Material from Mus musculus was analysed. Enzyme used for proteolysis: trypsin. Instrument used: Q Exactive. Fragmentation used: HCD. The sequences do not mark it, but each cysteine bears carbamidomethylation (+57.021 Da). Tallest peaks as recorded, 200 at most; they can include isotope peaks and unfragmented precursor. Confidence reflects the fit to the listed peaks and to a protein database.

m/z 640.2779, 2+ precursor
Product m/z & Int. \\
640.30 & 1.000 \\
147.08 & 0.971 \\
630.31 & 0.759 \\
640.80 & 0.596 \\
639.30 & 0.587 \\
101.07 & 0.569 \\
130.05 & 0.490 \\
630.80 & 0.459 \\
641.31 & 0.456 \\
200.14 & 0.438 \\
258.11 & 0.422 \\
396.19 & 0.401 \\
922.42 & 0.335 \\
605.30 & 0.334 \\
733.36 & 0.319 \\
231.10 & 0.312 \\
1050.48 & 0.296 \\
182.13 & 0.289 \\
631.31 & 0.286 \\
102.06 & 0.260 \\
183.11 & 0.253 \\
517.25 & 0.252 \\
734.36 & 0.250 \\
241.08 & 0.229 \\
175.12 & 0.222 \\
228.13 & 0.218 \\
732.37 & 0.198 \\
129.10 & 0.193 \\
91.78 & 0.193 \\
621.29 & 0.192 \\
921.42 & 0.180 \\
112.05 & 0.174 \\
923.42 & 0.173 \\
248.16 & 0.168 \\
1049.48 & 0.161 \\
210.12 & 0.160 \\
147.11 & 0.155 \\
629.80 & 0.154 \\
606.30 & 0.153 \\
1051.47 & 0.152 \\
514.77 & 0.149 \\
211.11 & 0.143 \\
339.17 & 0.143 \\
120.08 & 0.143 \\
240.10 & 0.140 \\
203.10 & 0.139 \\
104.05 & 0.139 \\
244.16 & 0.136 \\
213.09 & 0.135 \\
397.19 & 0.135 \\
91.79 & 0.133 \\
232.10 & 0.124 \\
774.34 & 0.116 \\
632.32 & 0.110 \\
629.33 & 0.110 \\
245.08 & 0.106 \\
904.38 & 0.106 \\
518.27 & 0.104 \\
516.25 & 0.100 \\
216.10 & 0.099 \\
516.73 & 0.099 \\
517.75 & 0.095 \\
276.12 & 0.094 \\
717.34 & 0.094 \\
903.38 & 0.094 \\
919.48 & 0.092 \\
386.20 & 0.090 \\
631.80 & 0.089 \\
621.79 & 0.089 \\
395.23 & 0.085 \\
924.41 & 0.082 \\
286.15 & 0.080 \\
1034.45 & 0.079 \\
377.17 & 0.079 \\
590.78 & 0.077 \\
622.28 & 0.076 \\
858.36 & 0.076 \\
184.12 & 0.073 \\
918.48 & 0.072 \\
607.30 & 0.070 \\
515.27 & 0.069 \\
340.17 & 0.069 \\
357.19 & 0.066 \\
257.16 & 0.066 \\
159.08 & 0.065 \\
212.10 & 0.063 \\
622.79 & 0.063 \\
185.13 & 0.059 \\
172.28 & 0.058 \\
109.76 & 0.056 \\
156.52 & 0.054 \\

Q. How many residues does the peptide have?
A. Residue count: 10.

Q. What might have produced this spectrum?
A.
* KQEEQMETEQ (99%)

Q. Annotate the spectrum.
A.
101.07,immonium Q
102.06,immonium E
104.05,immonium M
130.05,y1-NH3
147.08,y1
257.16,b2
258.11,y2-H2O
276.12,y2
377.17,y3
386.20,b3
774.34,b6
903.38,b7
904.38,b7 isotope